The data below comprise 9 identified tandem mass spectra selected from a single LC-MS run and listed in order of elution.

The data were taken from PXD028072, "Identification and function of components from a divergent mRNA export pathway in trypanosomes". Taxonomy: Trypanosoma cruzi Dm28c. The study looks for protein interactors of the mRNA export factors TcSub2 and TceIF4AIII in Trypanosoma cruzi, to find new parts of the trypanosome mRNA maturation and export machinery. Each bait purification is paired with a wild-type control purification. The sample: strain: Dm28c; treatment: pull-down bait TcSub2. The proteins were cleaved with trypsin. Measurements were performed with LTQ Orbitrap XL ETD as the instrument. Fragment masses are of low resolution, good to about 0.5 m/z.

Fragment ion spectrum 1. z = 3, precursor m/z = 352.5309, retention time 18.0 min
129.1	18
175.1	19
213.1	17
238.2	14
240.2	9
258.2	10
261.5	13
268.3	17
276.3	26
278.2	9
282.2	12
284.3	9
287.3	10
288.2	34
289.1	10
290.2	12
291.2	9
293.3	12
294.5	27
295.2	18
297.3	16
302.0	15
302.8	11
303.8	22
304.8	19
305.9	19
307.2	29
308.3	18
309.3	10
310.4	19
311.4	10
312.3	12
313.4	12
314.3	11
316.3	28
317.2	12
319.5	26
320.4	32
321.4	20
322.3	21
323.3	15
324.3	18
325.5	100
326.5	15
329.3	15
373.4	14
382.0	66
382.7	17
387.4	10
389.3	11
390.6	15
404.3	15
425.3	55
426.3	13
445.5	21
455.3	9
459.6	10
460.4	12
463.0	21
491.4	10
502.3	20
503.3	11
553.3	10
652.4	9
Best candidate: M[+15.9949]KQVQHIR, 99%
Molecular formula: C44H78N16O12S | Bond coverage: 6 of 7 | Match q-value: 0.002
Fragment matches:
175.1,y1
288.2,y2
425.3,y3
553.3,y4
652.4,y5
276.3,b2
404.3,b3
316.3,b5(2+)
426.3,y3 M+1

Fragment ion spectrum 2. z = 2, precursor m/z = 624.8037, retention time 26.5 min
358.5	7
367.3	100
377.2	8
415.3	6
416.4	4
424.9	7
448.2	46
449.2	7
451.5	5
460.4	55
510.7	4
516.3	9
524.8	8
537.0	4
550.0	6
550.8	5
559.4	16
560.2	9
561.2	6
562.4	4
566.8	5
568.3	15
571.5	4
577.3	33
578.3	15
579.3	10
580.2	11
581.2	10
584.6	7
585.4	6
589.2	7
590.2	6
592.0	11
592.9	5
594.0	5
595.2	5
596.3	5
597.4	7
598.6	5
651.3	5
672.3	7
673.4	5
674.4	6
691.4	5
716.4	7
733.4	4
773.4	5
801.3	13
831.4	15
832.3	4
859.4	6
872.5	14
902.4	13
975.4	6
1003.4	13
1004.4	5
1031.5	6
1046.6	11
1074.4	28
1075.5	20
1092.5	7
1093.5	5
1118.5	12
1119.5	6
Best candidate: LSEADREAMAR, 99%
Molecular formula: C49H85N17O19S | Bond coverage: 9 of 10 | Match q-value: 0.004
Fragment matches:
377.2,y3
448.2,y4
577.3,y5
733.4,y6
367.3,y6(2+)
460.4,y8(2+)
524.8,y9(2+)
568.3,y10(2+)
516.3,b5
672.3,b6
801.3,b7
872.5,b8
1003.4,b9
1074.4,b10
716.4,y6-17
831.4,y7-17
902.4,y8-17
1031.5,y9-17
1118.5,y10-17
1046.6,a10
559.4,y5-18 or y10-18(2+)
449.2,y4 M+1
578.3,y5 M+1
832.3,y7-17 M+1
1004.4,b9 M+1
1075.5,b10 M+1
1119.5,y10-17 M+1

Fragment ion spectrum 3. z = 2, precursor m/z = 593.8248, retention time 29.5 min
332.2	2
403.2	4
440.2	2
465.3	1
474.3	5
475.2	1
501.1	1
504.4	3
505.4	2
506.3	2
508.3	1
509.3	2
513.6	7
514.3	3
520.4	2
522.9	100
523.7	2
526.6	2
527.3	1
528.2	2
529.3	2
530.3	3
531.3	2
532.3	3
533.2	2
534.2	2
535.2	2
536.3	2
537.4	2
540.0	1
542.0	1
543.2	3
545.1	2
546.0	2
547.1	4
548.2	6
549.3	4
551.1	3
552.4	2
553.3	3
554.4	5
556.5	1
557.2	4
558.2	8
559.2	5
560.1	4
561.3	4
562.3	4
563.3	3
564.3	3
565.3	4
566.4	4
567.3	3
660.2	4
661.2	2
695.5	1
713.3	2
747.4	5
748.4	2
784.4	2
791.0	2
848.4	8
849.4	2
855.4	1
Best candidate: AAPVTSSVAANAK, 99%
Molecular formula: C50H87N15O18 | Bond coverage: 5 of 12 | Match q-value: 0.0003
Fragment matches:
403.2,y4
474.3,y5
747.4,y8
848.4,y9
522.9,y11(2+)
784.4,b9
475.2,y5 M+1
748.4,y8 M+1
849.4,y9 M+1

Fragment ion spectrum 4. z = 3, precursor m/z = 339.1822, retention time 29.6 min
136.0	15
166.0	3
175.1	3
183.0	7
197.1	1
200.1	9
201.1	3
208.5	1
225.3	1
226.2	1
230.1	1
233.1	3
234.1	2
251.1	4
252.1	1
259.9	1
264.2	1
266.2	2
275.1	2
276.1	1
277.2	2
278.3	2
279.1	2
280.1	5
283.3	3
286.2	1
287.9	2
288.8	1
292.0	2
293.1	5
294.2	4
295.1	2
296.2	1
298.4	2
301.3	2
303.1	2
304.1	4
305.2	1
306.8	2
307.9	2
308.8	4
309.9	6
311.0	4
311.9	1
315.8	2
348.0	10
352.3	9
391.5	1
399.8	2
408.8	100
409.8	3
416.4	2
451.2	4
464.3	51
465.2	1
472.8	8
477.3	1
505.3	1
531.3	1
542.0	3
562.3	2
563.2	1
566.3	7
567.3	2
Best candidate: AQIHDIYR, 99%
Molecular formula: C45H70N14O13 | Bond coverage: 6 of 7 | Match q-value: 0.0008
Fragment matches:
175.1,y1
451.2,y3
566.3,y4
352.3,y5(2+)
408.8,y6(2+)
472.8,y7(2+)
200.1,b2
183.0,b2-17
136.0,imm Y
567.3,y4 M+1

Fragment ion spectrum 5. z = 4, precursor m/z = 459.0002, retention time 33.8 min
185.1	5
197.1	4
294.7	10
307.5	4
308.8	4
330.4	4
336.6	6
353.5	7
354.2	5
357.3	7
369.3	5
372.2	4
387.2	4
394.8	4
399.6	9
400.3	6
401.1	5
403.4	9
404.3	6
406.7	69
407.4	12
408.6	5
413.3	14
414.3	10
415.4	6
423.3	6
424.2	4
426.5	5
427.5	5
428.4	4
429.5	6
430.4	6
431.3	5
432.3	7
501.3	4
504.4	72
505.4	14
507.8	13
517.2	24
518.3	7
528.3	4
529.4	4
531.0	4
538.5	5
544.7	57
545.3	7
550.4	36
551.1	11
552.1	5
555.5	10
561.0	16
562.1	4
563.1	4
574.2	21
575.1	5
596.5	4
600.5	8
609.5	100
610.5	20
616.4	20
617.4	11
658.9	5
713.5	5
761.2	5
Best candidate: IAQGM[+15.9949]VPITTVSHHVAR, 99%
Molecular formula: C79H133N25O23S | Bond coverage: 8 of 16 | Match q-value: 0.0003
Fragment matches:
403.4,y7(2+)
504.4,y9(2+)
561.0,y10(2+)
609.5,y11(2+)
406.7,y11(3+)
507.8,y14(3+)
550.4,y15(3+)
574.2,y16(3+)
185.1,b2
517.2,b5
616.4,b6
713.5,b7
555.5,b11-18(2+)
518.3,b5 M+1

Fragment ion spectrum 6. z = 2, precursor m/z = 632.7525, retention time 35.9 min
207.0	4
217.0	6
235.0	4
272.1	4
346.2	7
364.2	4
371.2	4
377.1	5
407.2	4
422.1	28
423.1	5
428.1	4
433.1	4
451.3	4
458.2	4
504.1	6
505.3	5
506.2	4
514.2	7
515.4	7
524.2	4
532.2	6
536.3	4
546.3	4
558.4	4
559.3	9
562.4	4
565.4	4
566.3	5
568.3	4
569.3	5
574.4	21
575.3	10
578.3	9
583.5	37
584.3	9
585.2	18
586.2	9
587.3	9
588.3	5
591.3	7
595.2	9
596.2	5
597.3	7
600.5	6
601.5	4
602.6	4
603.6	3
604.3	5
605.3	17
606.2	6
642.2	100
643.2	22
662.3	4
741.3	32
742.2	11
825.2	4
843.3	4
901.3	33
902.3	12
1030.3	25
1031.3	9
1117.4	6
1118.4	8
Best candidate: FSEC[+57.0215]VGYC[+57.0215]DK, 99%
Molecular formula: C53H77N13O19S2 | Bond coverage: 8 of 9 | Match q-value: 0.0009
Fragment matches:
422.1,y3
585.2,y4
642.2,y5
741.3,y6
371.2,y6(2+)
901.3,y7
451.3,y7(2+)
1030.3,y8
1117.4,y9
559.3,y9(2+)
235.0,b2
364.2,b3
524.2,b4
843.3,b7
1118.4,b9
568.3,y4-17
217.0,b2-18
346.2,b3-18
605.3,b5-18
662.3,b6-18
207.0,a2
423.1,y3 M+1
586.2,y4 M+1
606.2,b5-18 M+1
643.2,y5 M+1
742.2,y6 M+1
902.3,y7 M+1
1031.3,y8 M+1

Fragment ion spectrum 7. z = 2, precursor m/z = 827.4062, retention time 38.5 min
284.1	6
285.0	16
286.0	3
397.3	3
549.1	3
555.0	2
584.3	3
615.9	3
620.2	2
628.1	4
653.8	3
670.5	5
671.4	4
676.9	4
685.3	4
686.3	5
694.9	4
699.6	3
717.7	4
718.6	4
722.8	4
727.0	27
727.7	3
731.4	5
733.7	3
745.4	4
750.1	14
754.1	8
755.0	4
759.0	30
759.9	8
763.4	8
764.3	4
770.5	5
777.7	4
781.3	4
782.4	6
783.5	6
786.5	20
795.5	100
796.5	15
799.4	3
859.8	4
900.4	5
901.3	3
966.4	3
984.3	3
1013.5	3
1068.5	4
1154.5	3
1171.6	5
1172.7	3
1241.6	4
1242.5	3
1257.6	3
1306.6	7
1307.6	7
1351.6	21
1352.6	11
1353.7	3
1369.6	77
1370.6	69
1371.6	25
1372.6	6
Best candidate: HM[+15.9949]PTGTLTESWLHK, 99%
Molecular formula: C73H112N20O22S | Bond coverage: 9 of 13 | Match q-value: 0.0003
Fragment matches:
284.1,y2
397.3,y3
670.5,y5
799.4,y6
900.4,y7
1013.5,y8
1171.6,y10
1369.6,y12
685.3,y12(2+)
759.0,y13(2+)
285.0,b2
984.3,b9
1257.6,b11
781.3,y6-18
782.4,y6-17
1154.5,y10-17
1351.6,y12-18
750.1,y13-18(2+)
966.4,b9-18
901.3,y7 M+1
1172.7,y10 M+1

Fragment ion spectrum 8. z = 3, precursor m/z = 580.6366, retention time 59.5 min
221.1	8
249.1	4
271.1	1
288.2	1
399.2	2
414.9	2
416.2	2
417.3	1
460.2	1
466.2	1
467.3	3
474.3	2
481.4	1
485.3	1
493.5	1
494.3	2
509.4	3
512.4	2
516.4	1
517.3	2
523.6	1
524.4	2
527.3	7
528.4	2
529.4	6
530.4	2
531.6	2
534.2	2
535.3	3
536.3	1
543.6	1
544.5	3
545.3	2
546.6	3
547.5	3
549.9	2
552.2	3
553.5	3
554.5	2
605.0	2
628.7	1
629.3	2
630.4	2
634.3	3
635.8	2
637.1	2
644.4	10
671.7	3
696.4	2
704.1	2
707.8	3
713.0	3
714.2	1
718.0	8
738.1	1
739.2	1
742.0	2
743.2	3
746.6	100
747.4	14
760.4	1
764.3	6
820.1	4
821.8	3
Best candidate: TFGFETAVDKAVEAVR, 90%
Molecular formula: C78H122N20O25 | Bond coverage: 6 of 15 | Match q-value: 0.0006
Fragment matches:
474.3,y4
644.4,y6
529.4,y10(2+)
718.0,y13(2+)
746.6,y14(2+)
820.1,y15(2+)
249.1,b2
221.1,a2

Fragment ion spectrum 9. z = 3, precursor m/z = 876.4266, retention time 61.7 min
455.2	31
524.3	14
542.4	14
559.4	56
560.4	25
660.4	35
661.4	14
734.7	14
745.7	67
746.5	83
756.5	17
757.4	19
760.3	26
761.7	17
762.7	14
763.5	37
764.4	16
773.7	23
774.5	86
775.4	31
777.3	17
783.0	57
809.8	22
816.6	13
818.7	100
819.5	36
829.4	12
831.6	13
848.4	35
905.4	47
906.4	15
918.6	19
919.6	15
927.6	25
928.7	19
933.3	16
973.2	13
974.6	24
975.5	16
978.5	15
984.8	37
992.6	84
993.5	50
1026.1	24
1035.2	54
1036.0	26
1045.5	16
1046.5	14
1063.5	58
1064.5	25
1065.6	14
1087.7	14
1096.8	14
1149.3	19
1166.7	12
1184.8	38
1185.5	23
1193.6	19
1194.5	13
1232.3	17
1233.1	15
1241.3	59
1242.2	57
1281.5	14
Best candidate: VHISPNDIPPMESFASMNTPMALK, 90%
Molecular formula: C115H183N29O35S3 | Bond coverage: 10 of 23 | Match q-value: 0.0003
Fragment matches:
559.4,y5
660.4,y6
774.5,y7
905.4,y8
992.6,y9
1063.5,y10
933.3,y17(2+)
763.5,b7
783.0,b14(2+)
818.7,b15(2+)
927.6,b17(2+)
984.8,b18(2+)
1035.2,b19(2+)
1149.3,b21(2+)
1184.8,b22(2+)
1241.3,b23(2+)
542.4,y5-17
756.5,y7-18
757.4,y7-17
918.6,b17-18(2+)
1026.1,b19-18(2+)
1232.3,b23-18(2+)
560.4,y5 M+1
661.4,y6 M+1
764.4,b7 M+1
775.4,y7 M+1
906.4,y8 M+1
993.5,y9 M+1
1064.5,y10 M+1